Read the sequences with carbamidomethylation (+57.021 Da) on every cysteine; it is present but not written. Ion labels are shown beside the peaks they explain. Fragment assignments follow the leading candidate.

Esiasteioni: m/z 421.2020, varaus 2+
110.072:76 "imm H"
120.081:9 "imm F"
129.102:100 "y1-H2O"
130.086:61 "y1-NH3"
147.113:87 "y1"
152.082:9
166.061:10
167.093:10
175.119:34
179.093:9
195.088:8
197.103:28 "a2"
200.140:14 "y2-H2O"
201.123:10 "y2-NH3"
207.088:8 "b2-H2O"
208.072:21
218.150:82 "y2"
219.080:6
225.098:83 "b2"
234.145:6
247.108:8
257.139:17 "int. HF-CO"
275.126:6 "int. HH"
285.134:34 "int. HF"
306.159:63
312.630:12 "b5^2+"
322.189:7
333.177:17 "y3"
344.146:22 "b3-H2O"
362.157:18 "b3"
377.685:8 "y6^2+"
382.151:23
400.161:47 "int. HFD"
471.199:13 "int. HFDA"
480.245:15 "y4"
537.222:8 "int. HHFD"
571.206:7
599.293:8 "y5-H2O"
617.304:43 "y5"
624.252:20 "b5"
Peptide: SHHFDAK
How sure: 99%
PTMs: none | Molecular formula: C37H52N12O11 | Error: +1.9 ppm | Intensity explained: 79% | Precursor neutral mass: 840.389 Da

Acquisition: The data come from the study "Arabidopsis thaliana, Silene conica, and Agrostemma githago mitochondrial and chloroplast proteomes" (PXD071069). Sample details: organism: Arabidopsis thaliana; strain: Col-0; material: purified chloroplasts from rosette leaves; time: about 9 weeks after sowing; medium: potting mix, short day (10 h light); extract: PreOmics iST lysis, S-trap tryptic digest. Protease used: trypsin. How were the spectra acquired? On Q Exactive HF, using HCD.